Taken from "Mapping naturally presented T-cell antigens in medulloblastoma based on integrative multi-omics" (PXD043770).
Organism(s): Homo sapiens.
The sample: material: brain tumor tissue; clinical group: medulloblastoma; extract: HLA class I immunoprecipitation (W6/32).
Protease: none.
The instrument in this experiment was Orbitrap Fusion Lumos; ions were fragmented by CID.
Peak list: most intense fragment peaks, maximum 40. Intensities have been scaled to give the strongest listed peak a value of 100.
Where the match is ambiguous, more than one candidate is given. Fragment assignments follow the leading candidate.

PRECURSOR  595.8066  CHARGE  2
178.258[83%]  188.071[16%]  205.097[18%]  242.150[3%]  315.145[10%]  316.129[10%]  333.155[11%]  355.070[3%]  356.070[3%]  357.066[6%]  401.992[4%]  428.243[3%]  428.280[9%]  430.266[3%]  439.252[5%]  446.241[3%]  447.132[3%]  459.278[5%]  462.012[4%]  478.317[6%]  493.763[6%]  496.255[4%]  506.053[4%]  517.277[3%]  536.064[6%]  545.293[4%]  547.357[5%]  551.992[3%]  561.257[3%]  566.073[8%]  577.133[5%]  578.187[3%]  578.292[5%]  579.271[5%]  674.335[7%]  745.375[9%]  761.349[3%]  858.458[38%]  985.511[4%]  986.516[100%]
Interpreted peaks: 205.097 y1 +W, 333.155 y2 +Q, 446.241 y3 +L, 517.277 y4 +A, 761.349 y6 +DE, 430.266 b4, 545.293 b5 +D, 674.335 b6 +E, 745.375 b7 +A, 858.458 b8 +L, 986.516 b9 +Q, 493.763 b9^2+, 315.145 y2-H2O, 316.129 y2-NH3, 242.150 internal LQ
Putative peptide: KTSLDEALQW [0.99]
Chemical formula: C53H83N13O18; Precursor error: +0.6 ppm; Matched intensity: 53%; Backbone bonds with an ion: 6 of 9; Protein match: Regulator of G-protein signaling 5 (RGS5, O15539); Observed mass: 1189.599 Da; Residues whose order the peaks leave open: K1-L4